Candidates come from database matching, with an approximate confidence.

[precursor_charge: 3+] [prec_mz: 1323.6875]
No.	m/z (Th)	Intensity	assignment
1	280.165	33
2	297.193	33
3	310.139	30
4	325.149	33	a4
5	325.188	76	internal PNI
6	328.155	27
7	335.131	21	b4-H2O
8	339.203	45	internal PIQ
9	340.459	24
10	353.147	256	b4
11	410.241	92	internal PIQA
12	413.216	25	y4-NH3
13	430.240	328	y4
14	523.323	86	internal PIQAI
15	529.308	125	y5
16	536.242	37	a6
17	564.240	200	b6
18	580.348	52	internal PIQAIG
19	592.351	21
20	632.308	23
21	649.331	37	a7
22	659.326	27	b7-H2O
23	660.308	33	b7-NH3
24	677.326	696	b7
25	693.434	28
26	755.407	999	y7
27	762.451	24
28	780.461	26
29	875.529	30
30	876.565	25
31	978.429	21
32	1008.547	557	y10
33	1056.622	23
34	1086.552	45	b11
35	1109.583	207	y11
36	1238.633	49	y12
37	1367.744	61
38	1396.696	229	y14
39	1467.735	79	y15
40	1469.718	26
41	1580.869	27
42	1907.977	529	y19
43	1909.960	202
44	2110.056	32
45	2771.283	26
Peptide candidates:
1. (pyro)-QPGSPNIPIQAIGLSLYESLPETLAGTETPGVPEVPGTR: 0.90
Mods: cyclisation to pyroglutamate on the N-terminus
Calculated mass: 3968.0419 Da
Precursor mass error: -0.3 ppm
Intensity explained: 87%
Bonds covered: 13 of 38
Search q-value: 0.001
Residues the ladder does not order: Q1-S4, P5-N6, P8-A11, I12-L20, P21-L24, G26-T27, P30-V32, P33-E34, P36-R39

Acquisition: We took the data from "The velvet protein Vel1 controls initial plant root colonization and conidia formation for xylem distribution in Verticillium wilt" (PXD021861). Species: Verticillium dahliae JR2. Conditions of this sample: strain: JR2; material: mycelium; medium: potato dextrose medium; time: 72 h growth; extract: GFP-Trap affinity pull-down. enzyme=trypsin. The mass spectrometer used for acquisition was Q Exactive HF. Fragments with a clear isotope pattern were recalculated as singly charged ions.